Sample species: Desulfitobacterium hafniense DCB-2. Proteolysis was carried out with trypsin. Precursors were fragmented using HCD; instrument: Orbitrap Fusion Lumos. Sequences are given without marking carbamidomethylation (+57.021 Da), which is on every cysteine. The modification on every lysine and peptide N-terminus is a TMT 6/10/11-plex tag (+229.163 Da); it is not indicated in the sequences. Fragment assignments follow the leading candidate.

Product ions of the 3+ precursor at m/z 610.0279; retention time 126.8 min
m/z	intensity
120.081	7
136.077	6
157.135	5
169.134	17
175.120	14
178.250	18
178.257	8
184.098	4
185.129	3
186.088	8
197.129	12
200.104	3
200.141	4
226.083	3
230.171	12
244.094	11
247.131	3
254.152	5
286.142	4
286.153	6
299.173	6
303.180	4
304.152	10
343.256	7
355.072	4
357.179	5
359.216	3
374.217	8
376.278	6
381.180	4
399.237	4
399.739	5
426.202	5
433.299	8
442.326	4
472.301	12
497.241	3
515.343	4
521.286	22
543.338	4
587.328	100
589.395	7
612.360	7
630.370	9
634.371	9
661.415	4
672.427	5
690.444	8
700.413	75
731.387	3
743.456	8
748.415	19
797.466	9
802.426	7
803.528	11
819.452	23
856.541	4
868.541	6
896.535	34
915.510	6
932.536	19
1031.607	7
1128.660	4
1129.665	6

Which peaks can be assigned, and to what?
120.081 immonium F
157.135 LA-CO internal
169.134 PV-CO internal
175.120 y(1)
185.129 LA internal
186.088 AN internal
197.129 PV internal
200.104 AQ internal
230.171 whole tag
286.153 y(2)-NH3
299.173 LAN internal
303.180 y(2)
343.256 b(1)
374.217 y(3)
472.301 b(2)
521.286 y(4)
587.328 b(3)
634.371 y(5)
700.413 b(4)
731.387 y(6)-NH3
748.415 y(6)
797.466 b(5)
802.426 y(7)-NH3
819.452 y(7)
868.541 a(6)
896.535 b(6)
915.510 y(8)-NH3
932.536 y(8)
1031.607 y(9)
1128.660 y(10)
1129.665 y(10) isotope

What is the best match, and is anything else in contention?
LEDIPVLANLFAQR
Est. probability: 99%